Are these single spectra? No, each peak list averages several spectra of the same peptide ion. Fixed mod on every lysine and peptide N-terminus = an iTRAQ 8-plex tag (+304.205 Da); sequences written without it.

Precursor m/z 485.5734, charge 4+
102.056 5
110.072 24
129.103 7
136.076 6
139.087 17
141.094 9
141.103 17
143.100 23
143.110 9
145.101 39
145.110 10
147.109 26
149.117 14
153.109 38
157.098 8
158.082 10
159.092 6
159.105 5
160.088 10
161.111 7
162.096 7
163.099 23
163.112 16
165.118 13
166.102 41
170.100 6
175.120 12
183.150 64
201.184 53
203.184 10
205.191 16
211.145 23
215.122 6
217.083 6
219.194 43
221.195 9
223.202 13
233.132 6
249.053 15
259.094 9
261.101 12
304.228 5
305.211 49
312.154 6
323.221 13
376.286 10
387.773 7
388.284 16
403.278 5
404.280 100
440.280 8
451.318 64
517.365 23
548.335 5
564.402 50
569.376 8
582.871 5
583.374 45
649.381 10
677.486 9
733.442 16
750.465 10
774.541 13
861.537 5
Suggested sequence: VITDKPIIK
Confidence in the match: high
Modified residues: only the fixed ones; Calculated mass: 1938.2646 Da; Matched intensity: 34%; Protein match: Hydrogenase-1 small chain (hyaA, P69739); Residues the ladder does not order: T3-D4
Assigned peaks: 404.280 = b1, 451.318 = y1, 564.402 = y2, 305.211 = cleaved tag, 583.374 = b5 2+, 517.365 = b2, 733.442 = b4, 774.541 = y4, 649.381 = internal TDK, 376.286 = a1, 677.486 = y3, 387.773 = y4 2+

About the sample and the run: The biological material was derived from Escherichia coli. Fragmented using HCD.